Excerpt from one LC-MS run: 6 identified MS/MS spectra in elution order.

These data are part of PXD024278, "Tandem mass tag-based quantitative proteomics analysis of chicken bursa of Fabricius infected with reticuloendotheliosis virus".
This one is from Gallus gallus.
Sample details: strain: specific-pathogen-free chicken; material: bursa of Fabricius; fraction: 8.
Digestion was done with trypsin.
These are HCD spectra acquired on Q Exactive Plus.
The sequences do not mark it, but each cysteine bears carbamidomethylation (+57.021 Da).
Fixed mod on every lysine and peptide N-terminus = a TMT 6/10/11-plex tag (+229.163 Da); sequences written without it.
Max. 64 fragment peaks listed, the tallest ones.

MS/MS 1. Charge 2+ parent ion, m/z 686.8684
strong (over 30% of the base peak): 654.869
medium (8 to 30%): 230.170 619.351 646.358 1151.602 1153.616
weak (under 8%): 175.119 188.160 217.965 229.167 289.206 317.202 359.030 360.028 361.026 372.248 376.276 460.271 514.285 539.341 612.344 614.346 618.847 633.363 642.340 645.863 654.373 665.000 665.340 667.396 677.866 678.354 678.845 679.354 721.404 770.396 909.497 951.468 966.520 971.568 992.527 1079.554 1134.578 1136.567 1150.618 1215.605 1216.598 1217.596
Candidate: SM[+15.9949]NQQYK
Assignment confidence: 90%
Peak assignments: 230.170 (whole tag), 289.206 (a1), 317.202 (b1), 376.276 (y1), 514.285 (b3-CH4SO), 539.341 (y2), 642.340 (b4-CH4SO), 654.869 (p-CH4SO^2+), 667.396 (y3), 677.866 (p-H2O^2+), 678.354 (p-NH3^2+), 770.396 (b5-CH4SO), 909.497 (y5)

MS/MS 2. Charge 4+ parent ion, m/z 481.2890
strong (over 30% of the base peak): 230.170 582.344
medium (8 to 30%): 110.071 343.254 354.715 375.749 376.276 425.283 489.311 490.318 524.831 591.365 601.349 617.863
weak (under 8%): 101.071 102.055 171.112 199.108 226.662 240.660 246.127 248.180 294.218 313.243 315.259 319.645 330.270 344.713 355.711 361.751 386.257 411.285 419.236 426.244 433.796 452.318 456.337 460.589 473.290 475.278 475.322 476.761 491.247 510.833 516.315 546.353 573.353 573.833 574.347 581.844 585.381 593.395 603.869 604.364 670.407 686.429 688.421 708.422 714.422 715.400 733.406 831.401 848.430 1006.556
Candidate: KYVQADAPTNK
Assignment confidence: 99%
Peak assignments: 101.071 (immonium Q), 171.112 (internal PT-CO), 199.108 (internal PT), 230.170 (whole tag), 294.218 (b1^2+), 344.713 (y4^2+), 375.749 (b2^2+), 376.276 (y1), 425.283 (b3^2+), 473.290 (y2-NH3), 489.311 (b4^2+), 490.318 (y2), 516.315 (b5-NH3^2+), 524.831 (b5^2+), 573.353 (y3-H2O), 573.833 (b6-NH3^2+), 582.344 (b6^2+), 591.365 (y3), 617.863 (b7^2+), 670.407 (y4-H2O), 688.421 (y4)

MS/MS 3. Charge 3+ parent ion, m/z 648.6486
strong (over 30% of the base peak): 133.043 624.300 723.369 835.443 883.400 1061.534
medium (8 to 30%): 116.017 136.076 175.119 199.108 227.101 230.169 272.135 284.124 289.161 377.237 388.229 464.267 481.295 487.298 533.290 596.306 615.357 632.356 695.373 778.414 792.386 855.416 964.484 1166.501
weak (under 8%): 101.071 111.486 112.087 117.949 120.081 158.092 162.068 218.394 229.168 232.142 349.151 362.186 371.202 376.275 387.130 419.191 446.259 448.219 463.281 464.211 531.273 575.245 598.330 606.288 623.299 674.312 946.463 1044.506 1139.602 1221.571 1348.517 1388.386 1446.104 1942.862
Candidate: FSCVCPEGYQVVGGR
Assignment confidence: 99%
Peak assignments: 101.071 (immonium Q), 112.087 (immonium R-NH3), 120.081 (immonium F), 133.043 (immonium C(cam)), 136.076 (immonium Y), 158.092 (y1-NH3), 175.119 (y1), 199.108 (internal PE-CO), 227.101 (internal PE), 230.169 (whole tag), 232.142 (y2), 272.135 (y3-NH3), 284.124 (internal PEG), 289.161 (y3), 349.151 (internal GYQ), 371.202 (y4-NH3), 377.237 (b1), 387.130 (internal CPE), 388.229 (y4), 446.259 (b2-H2O), 448.219 (internal GYQV), 464.267 (b2), 487.298 (y5), 531.273 (y10^2+), 575.245 (internal PEGYQ), 596.306 (a3), 598.330 (y6-NH3), 606.288 (b3-H2O), 615.357 (y6), 624.300 (b3), 674.312 (internal PEGYQV), 695.373 (a4), 723.369 (b4), 778.414 (y7), 835.443 (y8), 883.400 (b5), 946.463 (y9-H2O), 964.484 (y9), 1044.506 (y10-NH3), 1061.534 (y10), 1166.501 (b8), 1221.571 (y11)

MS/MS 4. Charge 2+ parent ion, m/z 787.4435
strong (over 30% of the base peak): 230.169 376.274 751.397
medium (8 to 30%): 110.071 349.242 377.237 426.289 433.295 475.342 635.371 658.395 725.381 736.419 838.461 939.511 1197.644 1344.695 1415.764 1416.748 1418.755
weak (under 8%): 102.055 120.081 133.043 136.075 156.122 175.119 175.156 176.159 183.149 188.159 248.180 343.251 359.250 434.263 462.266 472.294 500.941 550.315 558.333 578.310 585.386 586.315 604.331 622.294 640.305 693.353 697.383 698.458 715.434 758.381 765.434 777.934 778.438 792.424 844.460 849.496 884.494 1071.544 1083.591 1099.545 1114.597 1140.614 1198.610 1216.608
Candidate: FGGSFLTCVK
Assignment confidence: 99%
Peak assignments: 120.081 (immonium F), 133.043 (immonium C(cam)), 230.169 (whole tag), 349.242 (a1), 359.250 (y1-NH3), 376.274 (y1), 377.237 (b1), 434.263 (b2), 475.342 (y2), 550.315 (a4), 578.310 (b4), 635.371 (y3), 697.383 (a5), 725.381 (b5), 736.419 (y4), 778.438 (p-H2O^2+), 838.461 (b6), 849.496 (y5), 939.511 (b7), 1071.544 (a8), 1083.591 (y7), 1099.545 (b8), 1140.614 (y8), 1197.644 (y9), 1198.610 (b9)

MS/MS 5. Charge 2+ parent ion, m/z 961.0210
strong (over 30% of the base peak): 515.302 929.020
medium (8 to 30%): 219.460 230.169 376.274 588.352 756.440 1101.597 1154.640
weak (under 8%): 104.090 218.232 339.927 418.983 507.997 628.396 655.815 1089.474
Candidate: GLDLQGLLDDM[+15.9949]EK
Assignment confidence: 90%
Peak assignments: 230.169 (whole tag), 376.274 (y1), 515.302 (b3), 588.352 (y3-CH4SO), 628.396 (b4), 756.440 (b5), 929.020 (p-CH4SO^2+), 1101.597 (y8-CH4SO), 1154.640 (b9)

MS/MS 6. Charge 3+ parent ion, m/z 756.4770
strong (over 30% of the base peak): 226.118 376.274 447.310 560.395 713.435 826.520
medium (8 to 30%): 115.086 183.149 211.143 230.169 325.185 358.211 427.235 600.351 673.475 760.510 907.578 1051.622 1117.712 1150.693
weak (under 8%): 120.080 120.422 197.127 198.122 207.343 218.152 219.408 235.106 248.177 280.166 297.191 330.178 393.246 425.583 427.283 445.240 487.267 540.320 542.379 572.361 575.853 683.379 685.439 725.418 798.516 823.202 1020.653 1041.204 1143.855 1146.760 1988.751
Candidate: EQLIIPQVPLFSILAK
Assignment confidence: 99%
Peak assignments: 120.080 (immonium F), 183.149 (internal IP-CO), 197.127 (internal VP), 198.122 (internal PQ-CO), 211.143 (internal IP), 226.118 (internal PQ), 230.169 (whole tag), 235.106 (internal FS), 325.185 (internal PQV), 358.211 (internal PLF), 376.274 (y1), 445.240 (internal PLFS), 447.310 (y2), 487.267 (b2), 542.379 (y3-H2O), 560.395 (y3), 572.361 (a3), 600.351 (b3), 673.475 (y4), 685.439 (a4), 713.435 (b4), 760.510 (y5), 826.520 (b5), 907.578 (y6), 1020.653 (y7), 1051.622 (b7), 1117.712 (y8), 1150.693 (b8)